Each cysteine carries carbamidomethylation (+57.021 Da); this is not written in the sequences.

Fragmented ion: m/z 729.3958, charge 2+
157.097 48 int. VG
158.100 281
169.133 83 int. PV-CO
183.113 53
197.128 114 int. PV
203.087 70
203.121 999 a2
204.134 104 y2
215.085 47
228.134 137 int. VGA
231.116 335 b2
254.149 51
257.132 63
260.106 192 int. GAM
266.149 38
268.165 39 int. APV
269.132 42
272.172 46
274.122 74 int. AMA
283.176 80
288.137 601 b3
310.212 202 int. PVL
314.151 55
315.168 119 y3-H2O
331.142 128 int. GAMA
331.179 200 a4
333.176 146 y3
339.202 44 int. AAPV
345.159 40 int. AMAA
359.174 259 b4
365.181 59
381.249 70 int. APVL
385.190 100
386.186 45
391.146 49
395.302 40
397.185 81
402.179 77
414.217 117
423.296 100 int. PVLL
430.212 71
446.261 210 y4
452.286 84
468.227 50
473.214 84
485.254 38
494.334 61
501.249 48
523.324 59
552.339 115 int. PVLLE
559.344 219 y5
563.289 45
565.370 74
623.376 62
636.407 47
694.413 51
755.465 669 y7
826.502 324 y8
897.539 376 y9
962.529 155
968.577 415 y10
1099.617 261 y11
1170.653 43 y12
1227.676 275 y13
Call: MVGAMAAAPVLLEGK
Confidence in the match: 99%
Molecular formula: C64H112N16O18S2; Calculated mass: 1456.7782 Da; Precursor error: -0.8 ppm; Explained intensity: 75%; Backbone bonds with an ion: 11 of 14; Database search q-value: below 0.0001; Stretches of unproven order: M1-V2, P9-V10, G14-K15

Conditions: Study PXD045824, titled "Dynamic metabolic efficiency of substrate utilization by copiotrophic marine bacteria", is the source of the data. The study's record names Alteromonas macleodii and Ruegeria pomeroyi DSS-3. Conditions of this sample: strain: DSS-3; material: cells; medium: glucose + acetate. Proteolysis was carried out with trypsin. Mass spectrometer: Orbitrap Fusion.